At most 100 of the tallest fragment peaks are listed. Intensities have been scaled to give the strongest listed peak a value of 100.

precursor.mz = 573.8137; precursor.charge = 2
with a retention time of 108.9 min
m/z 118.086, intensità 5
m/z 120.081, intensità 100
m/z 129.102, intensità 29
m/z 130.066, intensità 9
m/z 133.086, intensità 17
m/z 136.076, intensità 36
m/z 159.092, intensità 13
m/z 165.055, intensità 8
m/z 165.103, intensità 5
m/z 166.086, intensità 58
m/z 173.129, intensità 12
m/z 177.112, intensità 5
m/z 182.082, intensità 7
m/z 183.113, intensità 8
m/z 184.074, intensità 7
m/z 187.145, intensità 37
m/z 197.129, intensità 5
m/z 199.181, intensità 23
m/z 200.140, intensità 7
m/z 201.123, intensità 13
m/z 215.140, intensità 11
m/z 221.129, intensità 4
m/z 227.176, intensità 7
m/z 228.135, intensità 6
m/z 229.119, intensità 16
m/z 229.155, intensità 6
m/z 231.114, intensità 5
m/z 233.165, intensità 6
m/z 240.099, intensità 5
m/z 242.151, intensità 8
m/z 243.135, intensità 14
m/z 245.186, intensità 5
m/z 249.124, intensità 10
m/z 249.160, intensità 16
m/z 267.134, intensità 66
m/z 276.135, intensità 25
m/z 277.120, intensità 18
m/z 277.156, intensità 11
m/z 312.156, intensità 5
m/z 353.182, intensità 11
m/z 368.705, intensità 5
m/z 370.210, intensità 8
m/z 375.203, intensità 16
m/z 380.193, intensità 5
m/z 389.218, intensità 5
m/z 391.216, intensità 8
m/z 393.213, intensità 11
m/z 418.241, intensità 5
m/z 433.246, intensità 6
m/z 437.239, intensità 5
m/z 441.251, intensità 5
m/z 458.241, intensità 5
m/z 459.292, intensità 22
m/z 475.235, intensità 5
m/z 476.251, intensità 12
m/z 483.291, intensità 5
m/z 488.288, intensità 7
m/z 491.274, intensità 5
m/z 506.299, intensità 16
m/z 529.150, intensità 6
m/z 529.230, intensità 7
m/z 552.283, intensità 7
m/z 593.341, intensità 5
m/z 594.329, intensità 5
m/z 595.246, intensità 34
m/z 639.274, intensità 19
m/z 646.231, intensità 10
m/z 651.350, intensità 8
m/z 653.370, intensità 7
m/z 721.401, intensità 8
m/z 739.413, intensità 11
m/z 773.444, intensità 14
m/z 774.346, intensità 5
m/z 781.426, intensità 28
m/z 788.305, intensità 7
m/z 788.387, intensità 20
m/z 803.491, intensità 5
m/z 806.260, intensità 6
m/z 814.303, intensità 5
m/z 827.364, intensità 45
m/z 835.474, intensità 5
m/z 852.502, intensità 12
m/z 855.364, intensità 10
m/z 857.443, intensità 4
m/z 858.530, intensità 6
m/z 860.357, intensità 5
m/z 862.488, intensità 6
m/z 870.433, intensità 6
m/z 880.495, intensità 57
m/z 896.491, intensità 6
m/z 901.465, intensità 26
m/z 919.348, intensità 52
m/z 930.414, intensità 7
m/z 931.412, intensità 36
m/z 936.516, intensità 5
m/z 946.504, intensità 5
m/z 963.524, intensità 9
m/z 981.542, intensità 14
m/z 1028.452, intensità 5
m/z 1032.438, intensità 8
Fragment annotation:
166.086,y1 +F
267.134,y2 +T
393.213,b3 +TKY
506.299,b4 +L
653.370,b5 +F
781.426,b6 +Q
391.216,b6++
880.495,b7 +V
981.542,b8 +T
491.274,b8++
249.124,y2-H2O
476.251,y4-H2O
375.203,b3-H2O
488.288,b4-H2O
862.488,b7-H2O
963.524,b8-H2O
852.502,a7
389.218,LFQ internal
552.283,YLFQ internal
120.081,imm F
136.076,imm Y
Proposed peptide: TKYLFQVTF [0.99]
Mods: none
Molecular formula: C57H83N11O14
Precursor mass error: +0.7 ppm
Intensity explained: 36%
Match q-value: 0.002
Organism: Homo sapiens

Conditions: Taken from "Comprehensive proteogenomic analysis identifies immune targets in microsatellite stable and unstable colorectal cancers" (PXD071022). Organism of origin: Homo sapiens. Recorded for this sample: material: primary tumor tissue (colon); clinical group: colorectal adenocarcinoma; extract: HLA class I peptides (W6/32 immunoprecipitation). Sample preparation did not include digestion with a protease. Measured on Orbitrap Ascend.